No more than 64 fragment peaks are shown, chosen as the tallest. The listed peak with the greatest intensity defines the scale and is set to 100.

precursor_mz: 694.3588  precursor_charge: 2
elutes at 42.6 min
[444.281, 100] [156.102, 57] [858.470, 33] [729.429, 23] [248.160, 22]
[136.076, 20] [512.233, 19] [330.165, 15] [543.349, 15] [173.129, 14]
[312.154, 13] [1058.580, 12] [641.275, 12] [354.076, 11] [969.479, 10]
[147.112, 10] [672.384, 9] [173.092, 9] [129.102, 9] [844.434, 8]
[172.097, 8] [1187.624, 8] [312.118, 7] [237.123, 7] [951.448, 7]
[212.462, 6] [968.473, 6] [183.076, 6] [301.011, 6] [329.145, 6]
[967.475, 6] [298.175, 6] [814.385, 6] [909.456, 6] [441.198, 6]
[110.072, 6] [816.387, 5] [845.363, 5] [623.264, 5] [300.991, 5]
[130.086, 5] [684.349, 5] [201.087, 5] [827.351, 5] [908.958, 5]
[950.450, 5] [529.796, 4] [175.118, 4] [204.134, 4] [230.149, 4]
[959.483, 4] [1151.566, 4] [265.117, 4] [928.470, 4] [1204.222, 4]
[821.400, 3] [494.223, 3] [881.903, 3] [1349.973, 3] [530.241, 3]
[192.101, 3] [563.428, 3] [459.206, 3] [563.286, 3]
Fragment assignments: 147.112 (y1 +K) | 248.160 (y2 +T) | 444.281 (y4 +PV) | 543.349 (y5 +V) | 729.429 (y6 +W) | 858.470 (y7 +E) | 1058.580 (y8 +K(lac)) | 529.796 (y8 2+) | 1187.624 (y9 +E) | 201.087 (b2 +EA) | 530.241 (b4 +EK(lac)) | 845.363 (b6 +EW) | 129.102 (y1-H2O) | 130.086 (y1-NH3) | 230.149 (y2-H2O) | 183.076 (b2-H2O) | 312.118 (b3-H2O) | 512.233 (b4-H2O) | 641.275 (b5-H2O) | 827.351 (b6-H2O) | 173.092 (a2) | 298.175 (internal-PVT) | 312.154 (internal-EK(lac)-H2O) | 330.165 (internal-EK(lac)) | 441.198 (internal-EK(lac)E-H2O) | 459.206 (internal-EK(lac)E)
Ranking:
  EAEK(lac)EWVPVTK 0.90
Formula: C63H98N14O21
Theoretical neutral mass: 1386.7031 Da
Error: -0.0 ppm
Explained intensity: 56%
Bond coverage: 8 of 10
Measured neutral mass: 1386.703 Da

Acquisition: Taxonomy: Frankliniella sp. BIOUG14947-G11. Recorded for this sample: material: whole insect; extract: anti-lactyllysine immunoaffinity enrichment. The enzyme used for digestion was trypsin. Instrument: Q Exactive HF (fragmentation by HCD).